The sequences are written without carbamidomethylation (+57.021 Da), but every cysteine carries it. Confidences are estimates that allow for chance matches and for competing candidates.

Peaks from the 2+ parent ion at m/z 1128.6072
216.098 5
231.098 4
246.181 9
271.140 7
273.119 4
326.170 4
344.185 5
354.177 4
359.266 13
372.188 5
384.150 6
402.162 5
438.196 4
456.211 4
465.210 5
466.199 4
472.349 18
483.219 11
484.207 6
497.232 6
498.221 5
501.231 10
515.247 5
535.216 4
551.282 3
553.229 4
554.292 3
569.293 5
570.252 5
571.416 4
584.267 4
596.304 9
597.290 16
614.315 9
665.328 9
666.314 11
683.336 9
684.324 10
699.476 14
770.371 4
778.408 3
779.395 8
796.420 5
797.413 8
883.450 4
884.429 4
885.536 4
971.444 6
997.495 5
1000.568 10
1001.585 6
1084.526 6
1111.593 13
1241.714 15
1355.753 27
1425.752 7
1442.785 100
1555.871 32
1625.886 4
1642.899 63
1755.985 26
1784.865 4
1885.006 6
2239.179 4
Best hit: VGNTELSISNLQS[Formyl]ADQVLLVK (0.90)
Chemical formula: C97H166N26O35 | Calculated mass: 2255.2009 Da | Matched intensity: 77% | Backbone bonds with an ion: 15 of 20 | Protein: T9SS sorting signal type C domain-containing protein (SAMN05444388_1341, A0A1M5WDX0) | Location: 426-446 | Protein's organism: Flavobacterium johnsoniae
Matched peaks: 216.10: internal-NT | 231.10: internal-TE | 246.18: y2 | 271.14: b3 | 273.12: internal-GNT | 354.18: b4-H2O | 359.27: y3 | 372.19: b4 | 402.16: internal-GNTE | 472.35: y4 | 483.22: b5-H2O | 484.21: b5-NH3 | 501.23: b5 | 571.42: y5 | 596.30: b6-H2O | 597.29: b6-NH3 | 614.32: b6 | 683.34: b7-H2O | 684.32: b7-NH3 | 699.48: y6 | 796.42: b8-H2O | 883.45: b9-H2O | 884.43: b9-NH3 | 885.54: y8 | 997.50: b10-H2O | 1000.57: y9 | 1111.59: y10-NH3 | 1241.71: y11 | 1355.75: y12 | 1425.75: y13-NH3 | 1442.79: y13 | 1555.87: y14 | 1625.89: y15-NH3 | 1642.90: y15 | 1755.99: y16 | 1784.87: b17

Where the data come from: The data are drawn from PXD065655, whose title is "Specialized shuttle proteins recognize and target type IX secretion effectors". The sample comes from Flavobacterium johnsoniae. Conditions of this sample: strain: CJ1827 (streptomycin-resistant derivative of ATCC 17061); material: cell lysate; medium: Casitone Yeast Extract (CYE); extract: anti-GFP co-immunoprecipitation after DSSO cross-linking. The digestion used trypsin. Instrument: Q Exactive Plus. Note that fragments of known charge are reported as if singly charged.